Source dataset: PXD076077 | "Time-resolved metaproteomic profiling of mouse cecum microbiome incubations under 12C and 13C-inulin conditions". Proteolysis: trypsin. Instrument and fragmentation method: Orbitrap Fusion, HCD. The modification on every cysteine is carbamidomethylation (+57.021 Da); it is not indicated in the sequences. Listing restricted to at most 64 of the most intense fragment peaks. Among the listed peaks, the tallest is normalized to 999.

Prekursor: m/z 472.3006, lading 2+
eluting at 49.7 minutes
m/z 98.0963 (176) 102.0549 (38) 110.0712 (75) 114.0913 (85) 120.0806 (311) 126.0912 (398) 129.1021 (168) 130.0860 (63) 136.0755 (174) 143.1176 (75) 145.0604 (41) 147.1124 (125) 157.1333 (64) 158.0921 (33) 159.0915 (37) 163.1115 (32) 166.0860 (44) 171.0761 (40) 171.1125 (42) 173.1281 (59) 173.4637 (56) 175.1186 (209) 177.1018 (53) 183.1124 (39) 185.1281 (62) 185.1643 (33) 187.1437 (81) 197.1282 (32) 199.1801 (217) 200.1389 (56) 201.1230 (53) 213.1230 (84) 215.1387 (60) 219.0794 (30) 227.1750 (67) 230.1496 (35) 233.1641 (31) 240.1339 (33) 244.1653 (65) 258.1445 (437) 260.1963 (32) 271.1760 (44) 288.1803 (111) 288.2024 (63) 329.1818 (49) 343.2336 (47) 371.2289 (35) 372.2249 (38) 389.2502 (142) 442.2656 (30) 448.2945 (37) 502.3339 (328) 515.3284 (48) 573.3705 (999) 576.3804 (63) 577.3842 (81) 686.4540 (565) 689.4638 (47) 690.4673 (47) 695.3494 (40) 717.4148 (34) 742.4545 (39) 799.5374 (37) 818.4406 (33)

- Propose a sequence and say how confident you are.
  SGLIALTLR [0.99]

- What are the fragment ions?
  143.12: int(GL-CO)
145.06: b(2)
157.13: int(IA-CO)
158.09: y(1)-NH3
171.11: int(GL)
175.12: y(1)
185.13: int(IA)
187.14: int(LT-CO)
197.13: int(LT-H2O)
199.18: int(LI-CO)
215.14: int(LT)
227.18: int(LI)
230.15: a(3)
240.13: b(3)-H2O
258.14: b(3)
271.18: y(2)-NH3
288.20: y(2)
343.23: a(4)
371.23: b(4)
372.22: y(3)-NH3
389.25: y(3)
442.27: b(5)
502.33: y(4)
573.37: y(5)
686.45: y(6)
799.54: y(7)

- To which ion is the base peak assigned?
  The peak at m/z 573.3705 is y(5): the last 5 residues (ALTLR), charge 1+.

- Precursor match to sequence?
  Theory gives m/z 472.3004; the error is then +0.5 ppm.

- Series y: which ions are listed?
  y1, y2, y3, y4, y5, y6 and y7.

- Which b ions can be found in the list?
  b2, b3, b4 and b5.